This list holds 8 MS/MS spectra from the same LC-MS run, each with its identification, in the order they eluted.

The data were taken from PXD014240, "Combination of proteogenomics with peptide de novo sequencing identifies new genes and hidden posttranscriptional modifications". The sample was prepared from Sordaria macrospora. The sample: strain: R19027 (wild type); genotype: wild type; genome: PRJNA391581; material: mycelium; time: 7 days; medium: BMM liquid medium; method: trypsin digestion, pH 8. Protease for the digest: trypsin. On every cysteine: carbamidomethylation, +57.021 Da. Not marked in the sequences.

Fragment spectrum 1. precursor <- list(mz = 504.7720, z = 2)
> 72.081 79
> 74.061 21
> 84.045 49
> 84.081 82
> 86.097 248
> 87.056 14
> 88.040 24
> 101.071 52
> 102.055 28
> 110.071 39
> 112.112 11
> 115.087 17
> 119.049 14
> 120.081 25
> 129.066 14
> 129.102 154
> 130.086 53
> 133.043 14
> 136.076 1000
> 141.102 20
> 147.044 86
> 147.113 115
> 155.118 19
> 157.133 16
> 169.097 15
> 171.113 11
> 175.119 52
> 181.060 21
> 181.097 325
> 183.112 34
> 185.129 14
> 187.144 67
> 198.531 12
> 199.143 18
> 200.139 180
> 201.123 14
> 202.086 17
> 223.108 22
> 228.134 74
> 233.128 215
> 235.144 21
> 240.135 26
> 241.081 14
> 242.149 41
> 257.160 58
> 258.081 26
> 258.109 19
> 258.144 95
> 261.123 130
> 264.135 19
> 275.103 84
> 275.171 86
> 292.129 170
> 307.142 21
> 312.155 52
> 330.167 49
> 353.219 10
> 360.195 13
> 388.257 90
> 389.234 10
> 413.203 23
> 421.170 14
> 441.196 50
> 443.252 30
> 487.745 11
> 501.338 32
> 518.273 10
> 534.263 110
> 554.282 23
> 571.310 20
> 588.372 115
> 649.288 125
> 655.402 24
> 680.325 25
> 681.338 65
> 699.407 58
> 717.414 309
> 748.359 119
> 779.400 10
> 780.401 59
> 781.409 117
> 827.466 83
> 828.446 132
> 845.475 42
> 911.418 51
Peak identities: y1 +K 147.113; y2 +Q 275.171; y3 +L 388.257; y4 +L 501.338; y5 +S 588.372; y6 +E 717.414; y7 +Q 845.475; b2 +YQ 292.129; b3 +E 421.170; y1-H2O 129.102; y1-NH3 130.086; y2-H2O 257.160; y2-NH3 258.144; y6-H2O 699.407; y7-H2O 827.466; y7-NH3 828.446; b2-NH3 275.103; a2 264.135; internal-SL-H2O 183.112; internal-SL 201.123; internal-LQ 242.149; internal-QE 258.109; internal-ESL-H2O 312.155; internal-ESL 330.167; internal-ESLL 443.252; immonium E-H2O 84.045; immonium K-NH3 84.081; immonium L/I 86.097; immonium Q 101.071; immonium E 102.055; immonium Y 136.076
Suggested sequence: YQESLLQK
Estimated confidence: very high
Order not shown by the fragments: none

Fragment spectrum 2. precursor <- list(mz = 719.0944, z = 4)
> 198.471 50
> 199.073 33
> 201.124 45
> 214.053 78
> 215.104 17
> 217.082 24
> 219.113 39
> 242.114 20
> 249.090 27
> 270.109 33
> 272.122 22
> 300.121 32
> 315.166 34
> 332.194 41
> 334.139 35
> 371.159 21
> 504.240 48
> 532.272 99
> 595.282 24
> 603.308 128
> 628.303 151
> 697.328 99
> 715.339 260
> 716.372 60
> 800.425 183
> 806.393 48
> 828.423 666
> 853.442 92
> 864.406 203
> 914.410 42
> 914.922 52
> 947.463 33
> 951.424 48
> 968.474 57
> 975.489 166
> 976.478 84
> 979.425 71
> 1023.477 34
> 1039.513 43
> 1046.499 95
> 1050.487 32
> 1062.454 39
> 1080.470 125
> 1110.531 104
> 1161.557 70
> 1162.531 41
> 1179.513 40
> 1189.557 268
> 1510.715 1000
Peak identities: y3 +QGK 332.194; y5 +AE 532.272; y6 +A 603.308; y8 +HL 853.442; y9 +D 968.474; y10 +A 1039.513; y15 1510.715; y15 3+ 504.240; y16 2+ +T 806.393; y18 2+ +DT 914.410; y20 2+ +FA 1023.477; b6 628.303; b7 +S 715.339; b8 +I 828.423; b9 +F 975.489; b11 +AD 1161.557; y3-NH3 315.166; b7-H2O 697.328; b23-H2O 2+ 1162.531; a8 800.425; internal-DT-H2O 199.073; internal-SI 201.124; internal-DT 217.082; internal-FA 219.113; internal-PSS 272.122; internal-FAD 334.139
Suggested sequence: GRLEGDSIFADTTPSSEAADHLAAEQGK
Estimated confidence: very high
Order not shown by the fragments: G1-D6, P14-A18, H21-L22, A24-E25, Q26-K28

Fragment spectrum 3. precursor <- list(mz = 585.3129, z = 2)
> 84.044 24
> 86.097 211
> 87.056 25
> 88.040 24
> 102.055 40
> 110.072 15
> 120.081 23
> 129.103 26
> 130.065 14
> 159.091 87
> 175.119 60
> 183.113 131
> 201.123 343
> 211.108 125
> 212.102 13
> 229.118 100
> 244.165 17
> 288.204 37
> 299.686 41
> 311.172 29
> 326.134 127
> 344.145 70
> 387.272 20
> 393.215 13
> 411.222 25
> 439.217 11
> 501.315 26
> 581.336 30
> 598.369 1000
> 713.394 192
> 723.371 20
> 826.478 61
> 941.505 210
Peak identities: y1 +R 175.119; y2 +I 288.204; y3 +V 387.272; y4 +N 501.315; y5 +P 598.369; y5 2+ 299.686; y6 +D 713.394; y7 +L 826.478; y8 +D 941.505; b2 +EV 229.118; b3 +D 344.145; y5-NH3 581.336; b2-H2O 211.108; b3-H2O 326.134; b4-H2O 439.217; a1 102.055; a2 201.123; internal-PN 212.102; internal-PNV 311.172; immonium E-H2O 84.044; immonium L/I 86.097; immonium N 87.056; immonium D 88.040
Suggested sequence: EVDLDPNVIR
Estimated confidence: very high
Order not shown by the fragments: E1-V2

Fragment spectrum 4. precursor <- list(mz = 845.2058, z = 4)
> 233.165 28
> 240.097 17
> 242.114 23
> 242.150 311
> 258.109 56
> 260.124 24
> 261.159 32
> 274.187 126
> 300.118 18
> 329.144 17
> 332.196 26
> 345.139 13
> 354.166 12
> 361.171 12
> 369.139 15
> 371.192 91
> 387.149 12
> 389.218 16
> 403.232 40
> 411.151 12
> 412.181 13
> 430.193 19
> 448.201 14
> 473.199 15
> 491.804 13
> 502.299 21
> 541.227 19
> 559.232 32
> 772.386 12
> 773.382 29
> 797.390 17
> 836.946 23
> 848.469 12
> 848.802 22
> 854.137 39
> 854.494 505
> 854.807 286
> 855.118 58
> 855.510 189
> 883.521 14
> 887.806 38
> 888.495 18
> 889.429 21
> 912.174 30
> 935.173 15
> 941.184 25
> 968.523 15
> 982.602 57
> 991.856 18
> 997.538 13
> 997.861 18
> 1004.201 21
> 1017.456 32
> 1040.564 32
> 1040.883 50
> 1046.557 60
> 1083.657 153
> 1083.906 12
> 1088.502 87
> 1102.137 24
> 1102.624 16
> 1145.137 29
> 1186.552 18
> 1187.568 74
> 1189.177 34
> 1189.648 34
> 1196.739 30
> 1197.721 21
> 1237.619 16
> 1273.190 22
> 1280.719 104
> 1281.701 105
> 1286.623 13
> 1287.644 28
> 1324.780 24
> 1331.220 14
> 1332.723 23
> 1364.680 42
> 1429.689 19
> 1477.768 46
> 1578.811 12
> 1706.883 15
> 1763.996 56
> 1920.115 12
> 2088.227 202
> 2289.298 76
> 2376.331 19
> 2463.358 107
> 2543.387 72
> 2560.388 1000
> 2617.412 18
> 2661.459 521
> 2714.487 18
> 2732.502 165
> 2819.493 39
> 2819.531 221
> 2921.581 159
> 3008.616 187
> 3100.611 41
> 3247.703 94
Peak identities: y2 +VR 274.187; y3 +E 403.232; y8 982.602; y8 2+ 491.804; y9 +T 1083.657; y10 +I 1196.739; y11 +Q 1324.780; y16 1920.115; y18 +PA 2088.227; y20 +SN 2289.298; y21 +S 2376.331; y22 +S 2463.358; y23 +P 2560.388; y23 2+ 1280.719; y23 3+ 854.137; y24 +T 2661.459; y24 2+ 1331.220; y25 +A 2732.502; y26 +S 2819.531; b2 +LQ 242.150; b3 +E 371.192; y23-NH3 2543.387; y25-H2O 2714.487; y30-NH3 3247.703; b3-NH3 354.166; internal-QE-H2O 240.097; internal-TSA-H2O 242.114; internal-QE 258.109; internal-TSA 260.124; internal-QES 345.139; internal-TSAT 361.171; internal-PSSSN 473.199
Suggested sequence: LQESTSATPSSSNPARPTLQQITKPQIIEVR
Estimated confidence: very high
Order not shown by the fragments: L1-Q2, S4-T5, S12-N13, P14-A15, R16-Q20, K24-I28, V30-R31

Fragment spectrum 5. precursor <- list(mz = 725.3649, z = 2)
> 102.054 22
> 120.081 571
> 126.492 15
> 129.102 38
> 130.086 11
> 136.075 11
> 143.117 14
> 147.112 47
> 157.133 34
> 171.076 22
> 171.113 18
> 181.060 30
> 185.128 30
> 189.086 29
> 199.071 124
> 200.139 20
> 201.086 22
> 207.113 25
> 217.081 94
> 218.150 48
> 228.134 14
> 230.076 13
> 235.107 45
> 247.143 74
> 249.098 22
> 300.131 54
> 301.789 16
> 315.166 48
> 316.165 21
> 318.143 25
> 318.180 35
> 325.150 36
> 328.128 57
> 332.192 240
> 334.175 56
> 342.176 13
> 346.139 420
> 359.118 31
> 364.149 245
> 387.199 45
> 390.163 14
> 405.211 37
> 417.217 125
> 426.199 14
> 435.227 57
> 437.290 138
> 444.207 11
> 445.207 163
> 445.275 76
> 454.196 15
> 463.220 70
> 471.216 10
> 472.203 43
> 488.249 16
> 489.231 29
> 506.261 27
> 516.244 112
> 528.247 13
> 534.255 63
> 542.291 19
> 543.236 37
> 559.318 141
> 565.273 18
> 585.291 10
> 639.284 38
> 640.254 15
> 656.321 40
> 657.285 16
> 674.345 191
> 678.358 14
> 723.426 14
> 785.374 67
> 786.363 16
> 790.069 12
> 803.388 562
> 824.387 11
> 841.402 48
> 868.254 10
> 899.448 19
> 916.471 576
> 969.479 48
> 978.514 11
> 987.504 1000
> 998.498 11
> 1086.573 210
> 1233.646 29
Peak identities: y1 +K 147.112; y2 +A 218.150; y3 +N 332.192; y4 +I 445.275; y5 +N 559.318; y6 +D 674.345; y7 +E 803.388; y8 +I 916.471; y9 +A 987.504; y10 +V 1086.573; y11 +F 1233.646; b2 +ES 217.081; b3 +F 364.149; b4 +V 463.220; b5 +A 534.255; y1-H2O 129.102; y1-NH3 130.086; y2-H2O 200.139; y3-NH3 315.166; y5-NH3 542.291; y7-H2O 785.374; y7-NH3 786.363; y8-NH3 899.448; b2-H2O 199.071; b3-H2O 346.139; b4-H2O 445.207; b5-H2O 516.244; a1 102.054; a2 189.086; a5 506.261; internal-VA-CO 143.117; internal-AI-CO 157.133; internal-VA 171.113; internal-AI 185.128; internal-SF-CO 207.113; internal-NI 228.134; internal-DN 230.076; internal-SF 235.107; internal-FV 247.143; internal-SFV-H2O 316.165; internal-FVA 318.180; internal-SFV 334.175; internal-NIN 342.176; internal-EDN 359.118; internal-SFVA 405.211; internal-IEDN 472.203; immonium F 120.081
Suggested sequence: ESFVAIEDNINAK
Estimated confidence: very high
Order not shown by the fragments: E1-S2

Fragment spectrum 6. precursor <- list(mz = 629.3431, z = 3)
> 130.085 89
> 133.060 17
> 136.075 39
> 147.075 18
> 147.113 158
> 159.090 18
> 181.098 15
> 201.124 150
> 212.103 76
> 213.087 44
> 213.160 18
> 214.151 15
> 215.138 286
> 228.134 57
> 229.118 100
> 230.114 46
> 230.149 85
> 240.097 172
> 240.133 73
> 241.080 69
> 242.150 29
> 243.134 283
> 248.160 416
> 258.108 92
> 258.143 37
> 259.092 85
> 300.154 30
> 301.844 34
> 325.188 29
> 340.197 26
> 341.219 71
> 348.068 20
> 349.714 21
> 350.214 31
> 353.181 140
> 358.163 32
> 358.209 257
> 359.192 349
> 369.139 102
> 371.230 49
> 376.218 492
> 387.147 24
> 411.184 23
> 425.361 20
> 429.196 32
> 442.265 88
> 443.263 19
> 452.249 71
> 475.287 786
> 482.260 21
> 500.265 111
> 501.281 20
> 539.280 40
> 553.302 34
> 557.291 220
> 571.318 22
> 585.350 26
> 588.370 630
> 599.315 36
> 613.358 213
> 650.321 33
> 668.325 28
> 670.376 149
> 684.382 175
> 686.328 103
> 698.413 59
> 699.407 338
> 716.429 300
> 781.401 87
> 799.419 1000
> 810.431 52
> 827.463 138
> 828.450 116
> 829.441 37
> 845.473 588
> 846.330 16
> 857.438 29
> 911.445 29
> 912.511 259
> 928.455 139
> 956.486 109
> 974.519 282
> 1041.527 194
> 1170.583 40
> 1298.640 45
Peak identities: y1 +K 147.113; y2 +T 248.160; y3 +Q 376.218; y4 +V 475.287; y5 +L 588.370; y6 +Q 716.429; y7 +E 845.473; y8 +E 974.519; b2 +LE 243.134; b3 +K 371.230; b4 +E 500.265; b5 +L 613.358; b6 +A 684.382; b7 +D 799.419; b8 +L 912.511; b9 +E 1041.527; b10 +E 1170.583; b11 +Q 1298.640; y1-NH3 130.085; y2-H2O 230.149; y3-H2O 358.209; y3-NH3 359.192; y6-H2O 698.413; y6-NH3 699.407; y6-H2O 2+ 349.714; y7-H2O 827.463; y7-NH3 828.450; b4-H2O 482.260; b7-H2O 781.401; a2 215.138; internal-DL-CO 201.124; internal-QT-H2O 212.103; internal-LV 213.160; internal-VQ 228.134; internal-DL 229.118; internal-QT 230.114; internal-EQ-H2O 240.097; internal-EK-H2O 240.133; internal-EE-H2O 241.080; internal-QL 242.150; internal-EQ 258.108; internal-EK 258.143; internal-EE 259.092; internal-LAD 300.154; internal-QLV 341.219; internal-DLE 358.163; internal-EEQ-H2O 369.139; internal-EEQ 387.147; internal-ELAD 429.196; internal-KELA 442.265
Suggested sequence: LEKELADLEEQLVQTK
Estimated confidence: very high
Order not shown by the fragments: L1-E2

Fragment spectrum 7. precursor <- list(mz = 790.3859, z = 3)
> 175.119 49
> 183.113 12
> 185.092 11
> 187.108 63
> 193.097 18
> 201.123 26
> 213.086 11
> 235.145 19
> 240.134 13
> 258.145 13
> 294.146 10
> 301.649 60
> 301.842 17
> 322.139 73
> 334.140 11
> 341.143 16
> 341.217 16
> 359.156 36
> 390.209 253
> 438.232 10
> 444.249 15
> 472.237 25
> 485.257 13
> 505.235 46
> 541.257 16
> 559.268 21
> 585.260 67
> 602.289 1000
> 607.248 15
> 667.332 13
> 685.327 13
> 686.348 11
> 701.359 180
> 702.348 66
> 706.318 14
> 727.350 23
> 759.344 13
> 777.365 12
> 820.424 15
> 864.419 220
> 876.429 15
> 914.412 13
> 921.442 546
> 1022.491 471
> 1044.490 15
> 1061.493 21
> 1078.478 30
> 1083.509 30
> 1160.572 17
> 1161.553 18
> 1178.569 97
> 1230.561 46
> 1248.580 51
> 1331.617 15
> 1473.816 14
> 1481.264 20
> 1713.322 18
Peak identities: y1 +R 175.119; y3 +SQ 390.209; y4 +D 505.235; y5 +P 602.289; y5 2+ 301.649; y6 +V 701.359; y7 +Y 864.419; y8 +G 921.442; y9 +T 1022.491; y11 +GV 1178.569; b2 +SV 187.108; b4 +GD 359.156; b5 +L 472.237; b6 +S 559.268; b10 1078.478; b12 +LG 1248.580; y5-NH3 585.260; y11-H2O 1160.572; y11-NH3 1161.553; y13-NH3 2+ 702.348; y20-NH3 2+ 1083.509; b4-H2O 341.143; b6-H2O 541.257; b7-H2O 727.350; b12-H2O 1230.561; internal-LS-H2O 183.113; internal-PD-CO 185.092; internal-LS 201.123; internal-PD 213.086; internal-GVT-H2O 240.134; internal-GVT 258.145; internal-TGY 322.139; internal-FGE 334.140
Suggested sequence: SVGDLSWFGELGVTGYVPDSQR
Estimated confidence: very high
Order not shown by the fragments: S1-V2, G3-D4, W7-E10, S20-Q21

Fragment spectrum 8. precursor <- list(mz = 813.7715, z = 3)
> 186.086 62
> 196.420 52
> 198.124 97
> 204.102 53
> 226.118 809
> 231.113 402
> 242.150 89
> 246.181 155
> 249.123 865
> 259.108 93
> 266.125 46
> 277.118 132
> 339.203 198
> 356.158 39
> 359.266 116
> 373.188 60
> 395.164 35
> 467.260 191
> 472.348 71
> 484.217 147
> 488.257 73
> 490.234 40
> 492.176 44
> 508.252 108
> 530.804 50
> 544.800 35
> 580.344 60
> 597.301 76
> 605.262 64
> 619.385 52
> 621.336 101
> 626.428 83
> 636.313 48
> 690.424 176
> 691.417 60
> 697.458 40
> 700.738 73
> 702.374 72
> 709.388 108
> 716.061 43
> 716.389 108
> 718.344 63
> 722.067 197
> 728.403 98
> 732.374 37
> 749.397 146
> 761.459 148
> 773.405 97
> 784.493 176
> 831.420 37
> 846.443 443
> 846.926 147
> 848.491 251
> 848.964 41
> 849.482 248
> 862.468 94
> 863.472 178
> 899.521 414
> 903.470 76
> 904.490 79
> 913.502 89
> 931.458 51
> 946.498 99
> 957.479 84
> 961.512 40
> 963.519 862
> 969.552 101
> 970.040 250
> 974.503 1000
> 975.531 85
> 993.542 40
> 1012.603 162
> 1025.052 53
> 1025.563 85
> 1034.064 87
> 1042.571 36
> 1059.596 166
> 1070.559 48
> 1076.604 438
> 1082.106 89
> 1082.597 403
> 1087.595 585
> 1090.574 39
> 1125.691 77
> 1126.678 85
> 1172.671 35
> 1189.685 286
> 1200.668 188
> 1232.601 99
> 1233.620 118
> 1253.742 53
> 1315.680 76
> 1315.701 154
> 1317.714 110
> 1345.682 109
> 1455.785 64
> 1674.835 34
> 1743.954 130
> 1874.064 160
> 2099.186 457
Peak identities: y2 +VK 246.181; y3 +L 359.266; y4 +L 472.348; y5 +M[+15.9949] 619.385; y6 +A 690.424; y7 +A 761.459; y8 +S 848.491; y9 +D 963.519; y10 +I 1076.604; y11 +L 1189.685; y15 2+ 848.964; y19 2+ 1082.106; b2 +EF 277.118; y6-CH4SO 626.428; y7-CH4SO 697.458; y8-CH4SO 784.493; y9-CH4SO 899.521; y9-NH3 946.498; y10-CH4SO 1012.603; y11-CH4SO 1125.691; y11-NH3 1172.671; y12-CH4SO 1253.742; y16-NH3 2+ 904.490; y18-NH3 2+ 1025.052; y19-CH4SO 2099.186; b2-H2O 259.108; b3-H2O 356.158; b4-H2O 484.217; b5-H2O 597.301; b10-H2O 1232.601; b11-H2O 1345.682; b14-NH3 2+ 831.420; a2 249.123; internal-PQL 339.203; internal-FPQ 373.188; internal-PQLQ 467.260; internal-QLEH 508.252; internal-PQLQL 580.344; internal-PQLQLE 709.388
Suggested sequence: EFPQLQLEHQLIDSAAM[+15.9949]LLVK
Estimated confidence: very high
Order not shown by the fragments: E1-F2, P3-Q6, L7-Q10, V20-K21